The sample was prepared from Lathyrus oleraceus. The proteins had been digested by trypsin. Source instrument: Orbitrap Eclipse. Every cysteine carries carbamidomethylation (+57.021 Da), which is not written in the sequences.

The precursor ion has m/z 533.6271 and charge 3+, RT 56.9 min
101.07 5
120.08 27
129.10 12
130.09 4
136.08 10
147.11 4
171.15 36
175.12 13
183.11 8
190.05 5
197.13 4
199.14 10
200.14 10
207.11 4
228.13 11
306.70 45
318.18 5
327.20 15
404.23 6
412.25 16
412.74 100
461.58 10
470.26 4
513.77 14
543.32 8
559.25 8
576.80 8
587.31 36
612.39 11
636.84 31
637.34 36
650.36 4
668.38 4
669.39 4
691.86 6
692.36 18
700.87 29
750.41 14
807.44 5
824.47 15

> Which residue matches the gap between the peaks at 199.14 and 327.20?
The match is glutamine (Q): gap 128.06, residue mass 128.06.

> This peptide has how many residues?
14 residues in total.

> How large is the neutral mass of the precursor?
1597.859 Da, found by subtracting 1.00728 from the m/z and multiplying the difference by 3.

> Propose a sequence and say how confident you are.
VVQVFSDPN[+0.9840]APLRR 98%

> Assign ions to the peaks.
imm(Q): 101.07
imm(F): 120.08
a2: 171.15
y1: 175.12
b2: 199.14
internal VQ-CO: 200.14
internal VQ: 228.13
y5²⁺: 306.70
b3: 327.20
y7-NH3²⁺: 404.23
y7²⁺: 412.74
y8²⁺: 470.26
y9²⁺: 513.77
y10²⁺: 587.31
y5: 612.39
y11²⁺: 636.84
y11²⁺ M+1: 637.34
internal PN[+0.9840]APLR: 650.36
y12-H2O²⁺: 691.86
y12-NH3²⁺: 692.36
y12²⁺: 700.87
y13²⁺: 750.41
y7-NH3: 807.44
y7: 824.47